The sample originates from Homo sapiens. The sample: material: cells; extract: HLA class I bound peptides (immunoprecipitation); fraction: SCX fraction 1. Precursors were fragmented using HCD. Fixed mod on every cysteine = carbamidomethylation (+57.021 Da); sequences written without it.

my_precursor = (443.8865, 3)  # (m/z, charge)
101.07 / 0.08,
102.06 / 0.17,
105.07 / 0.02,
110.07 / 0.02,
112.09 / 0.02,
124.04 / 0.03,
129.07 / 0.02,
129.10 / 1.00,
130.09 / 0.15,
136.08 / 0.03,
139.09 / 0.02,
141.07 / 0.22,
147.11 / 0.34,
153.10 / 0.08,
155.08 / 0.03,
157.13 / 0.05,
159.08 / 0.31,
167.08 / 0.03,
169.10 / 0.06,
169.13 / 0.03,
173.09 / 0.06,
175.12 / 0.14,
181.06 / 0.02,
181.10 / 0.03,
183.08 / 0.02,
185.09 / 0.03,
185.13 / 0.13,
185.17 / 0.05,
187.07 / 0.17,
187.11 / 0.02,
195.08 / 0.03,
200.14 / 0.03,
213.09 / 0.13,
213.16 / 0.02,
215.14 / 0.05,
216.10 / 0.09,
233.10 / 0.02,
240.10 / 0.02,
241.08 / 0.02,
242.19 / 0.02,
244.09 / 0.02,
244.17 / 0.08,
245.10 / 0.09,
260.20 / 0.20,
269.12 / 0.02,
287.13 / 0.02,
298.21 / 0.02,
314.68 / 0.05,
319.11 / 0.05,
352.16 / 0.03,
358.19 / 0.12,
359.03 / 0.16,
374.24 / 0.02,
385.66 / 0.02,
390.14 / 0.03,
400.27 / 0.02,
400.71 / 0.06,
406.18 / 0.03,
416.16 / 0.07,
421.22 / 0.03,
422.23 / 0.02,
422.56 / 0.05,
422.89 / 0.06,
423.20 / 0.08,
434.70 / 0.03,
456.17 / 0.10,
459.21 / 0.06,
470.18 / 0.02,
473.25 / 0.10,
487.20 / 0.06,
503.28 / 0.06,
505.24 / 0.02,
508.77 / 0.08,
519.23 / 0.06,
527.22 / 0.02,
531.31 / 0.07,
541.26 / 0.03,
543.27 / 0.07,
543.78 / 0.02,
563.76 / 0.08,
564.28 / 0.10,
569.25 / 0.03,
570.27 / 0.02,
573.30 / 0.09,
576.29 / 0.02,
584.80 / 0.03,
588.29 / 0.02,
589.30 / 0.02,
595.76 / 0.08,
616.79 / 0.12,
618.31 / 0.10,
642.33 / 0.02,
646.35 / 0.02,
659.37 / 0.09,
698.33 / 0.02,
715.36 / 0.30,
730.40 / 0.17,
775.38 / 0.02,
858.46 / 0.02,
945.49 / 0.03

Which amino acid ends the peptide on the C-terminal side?
K = lysine.

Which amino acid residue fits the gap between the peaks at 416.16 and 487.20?
The gap amounts to 71.04; the matching residue is alanine (A) at residue mass 71.04.

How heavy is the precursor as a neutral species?
1328.638 Da, i.e. (m/z − 1.00728) × 3.

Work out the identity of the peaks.
* 147.11 = y1+ +K
* 260.20 = y2+ +L
* 374.24 = y3+ +N
* 503.28 = y4+ +E
* 618.31 = y5+ +D
* 715.36 = y6+ +P
* 358.19 = y6++
* 422.23 = y7++ +K
* 245.10 = b2+ +PM[Oxidation]
* 416.16 = b4+ +GN
* 487.20 = b5+ +A
* 129.10 = y1-H2O+
* 130.09 = y1-NH3+
* 242.19 = y2-H2O+
* 698.33 = y6-NH3+
* 181.10 = b2-CH4SO+
* 352.16 = b4-CH4SO+
* 423.20 = b5-CH4SO+
* 470.18 = b5-NH3+
* 527.22 = b10-NH3++
* 459.21 = a5+
* 422.56 = precursor-CH4SO+++
* 319.11 = internal M[Oxidation]GN
* 456.17 = internal PDEN
* 102.06 = immonium E
* 422.89 = precursor-CH4SO+++ 13C

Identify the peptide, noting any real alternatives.
PM[Oxidation]GNAKPDENLK
Estimated confidence: firm

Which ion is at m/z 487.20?
The peak at m/z 487.20 comes from b5+, that is, the first 5 residues (PMGNA), charge 1+.